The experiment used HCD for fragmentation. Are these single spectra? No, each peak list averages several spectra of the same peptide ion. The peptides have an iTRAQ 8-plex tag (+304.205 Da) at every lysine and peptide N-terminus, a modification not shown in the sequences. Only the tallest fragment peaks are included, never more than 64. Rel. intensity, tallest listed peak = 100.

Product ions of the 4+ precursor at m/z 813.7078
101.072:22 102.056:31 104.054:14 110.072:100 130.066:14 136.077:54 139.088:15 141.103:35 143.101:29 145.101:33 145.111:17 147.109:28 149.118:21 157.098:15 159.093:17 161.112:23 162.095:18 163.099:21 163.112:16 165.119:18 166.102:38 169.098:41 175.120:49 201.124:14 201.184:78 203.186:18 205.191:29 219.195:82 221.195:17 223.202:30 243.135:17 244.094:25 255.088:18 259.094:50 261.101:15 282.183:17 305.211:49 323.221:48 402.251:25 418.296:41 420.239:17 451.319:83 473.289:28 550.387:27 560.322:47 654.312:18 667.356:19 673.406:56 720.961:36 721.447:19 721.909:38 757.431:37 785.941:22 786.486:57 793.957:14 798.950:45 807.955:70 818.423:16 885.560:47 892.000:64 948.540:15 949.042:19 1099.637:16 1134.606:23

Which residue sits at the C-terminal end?
R, arginine.

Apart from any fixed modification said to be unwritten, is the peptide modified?
No, none.

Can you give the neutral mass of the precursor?
That works out to 3250.802 Da: (m/z − 1.00728) × 4.

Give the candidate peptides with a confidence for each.
IKGFSGEDATPALEGADVVLISAGVAR
Confidence: 0.99

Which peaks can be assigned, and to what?
807.955 → b10^2+
892.000 → b12^2+
786.486 → y8
673.406 → y7
175.120 → y1
305.211 → cleaved tag
560.322 → y6
885.560 → y9
798.950 → b10-H2O^2+
418.296 → b1
721.909 → b8^2+
757.431 → b9^2+
102.056 → imm(E)
473.289 → y5
402.251 → y4
244.094 → int. GAD
1134.606 → b17^2+
949.042 → b13^2+ isotope
282.183 → int. PAL
1099.637 → y11
948.540 → b13^2+